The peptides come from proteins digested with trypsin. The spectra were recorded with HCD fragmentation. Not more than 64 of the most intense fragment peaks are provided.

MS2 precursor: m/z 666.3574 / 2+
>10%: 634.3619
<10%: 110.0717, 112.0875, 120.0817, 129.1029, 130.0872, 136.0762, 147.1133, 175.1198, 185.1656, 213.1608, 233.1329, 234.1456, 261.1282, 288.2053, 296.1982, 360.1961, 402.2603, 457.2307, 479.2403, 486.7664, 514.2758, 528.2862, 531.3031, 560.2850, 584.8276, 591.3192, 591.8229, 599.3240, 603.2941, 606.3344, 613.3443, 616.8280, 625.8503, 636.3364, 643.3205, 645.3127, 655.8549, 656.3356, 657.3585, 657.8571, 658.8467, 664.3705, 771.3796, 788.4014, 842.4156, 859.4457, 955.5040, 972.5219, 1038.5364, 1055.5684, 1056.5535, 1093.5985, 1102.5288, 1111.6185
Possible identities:
* VIM(+15.99)LAQEEARR, 99%
Modified residues: oxidation on M3
Molecular formula: C55H98N18O18S
Error: -1.9 ppm
Backbone bonds with an ion: 8 of 10
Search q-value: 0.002
Measured neutral mass: 1330.700 Da
Annotated peaks: imm. R-NH3 = 112.0875; y1+ = 175.1198; a2+ = 185.1656; b2+ = 213.1608; b3-CH4SO+ = 296.1982; b3+ = 360.1961; y3+ = 402.2603; y8++ = 486.7664; y4-NH3+ = 514.2758; y9-CH4SO++ = 528.2862; y4+ = 531.3031; y9++ = 560.2850; y10-CH4SO++ = 584.8276; y10++ = 616.8280; precursor-CH4SO++ = 634.3619; y5-NH3+ = 643.3205; precursor-H2O++ = 657.3585; precursor-H2O++ M+1 = 657.8571; y6-NH3+ = 771.3796; y6+ = 788.4014; y7-NH3+ = 842.4156; y7+ = 859.4457; y8-NH3+ = 955.5040; y8+ = 972.5219; y9-CH4SO+ = 1055.5684; b10-CH4SO+ = 1093.5985; y9-NH3+ = 1102.5288